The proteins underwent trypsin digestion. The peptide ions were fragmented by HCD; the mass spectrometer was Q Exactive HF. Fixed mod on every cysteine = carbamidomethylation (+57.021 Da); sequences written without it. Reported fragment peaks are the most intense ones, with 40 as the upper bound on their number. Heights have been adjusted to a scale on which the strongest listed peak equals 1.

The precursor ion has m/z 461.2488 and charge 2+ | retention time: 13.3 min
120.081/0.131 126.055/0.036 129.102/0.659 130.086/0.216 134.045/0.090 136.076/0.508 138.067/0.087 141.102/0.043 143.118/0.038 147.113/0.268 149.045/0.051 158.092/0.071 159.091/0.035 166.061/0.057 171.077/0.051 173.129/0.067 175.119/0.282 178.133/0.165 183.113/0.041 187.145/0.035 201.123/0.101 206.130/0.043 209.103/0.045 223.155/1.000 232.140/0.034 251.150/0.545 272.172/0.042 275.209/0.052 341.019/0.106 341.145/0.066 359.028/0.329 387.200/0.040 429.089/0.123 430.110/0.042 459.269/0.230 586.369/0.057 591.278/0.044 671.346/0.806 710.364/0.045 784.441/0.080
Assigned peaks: 175.119 = y1 +R, 232.140 = y2 +G, 459.269 = y4 +QV, 671.346 = y6 +PD, 251.150 = b2 +HL, 158.092 = y1-NH3, 223.155 = a2, 341.145 = int. PDQ
Plausible peptides:
* HLPDQVGR [high, 99%]
Molecular formula: C39H64N14O12 | Calculated mass: 920.4828 Da | Intensity explained: 45% | Bonds covered: 4 of 7 | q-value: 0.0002 | Measured neutral mass: 920.483 Da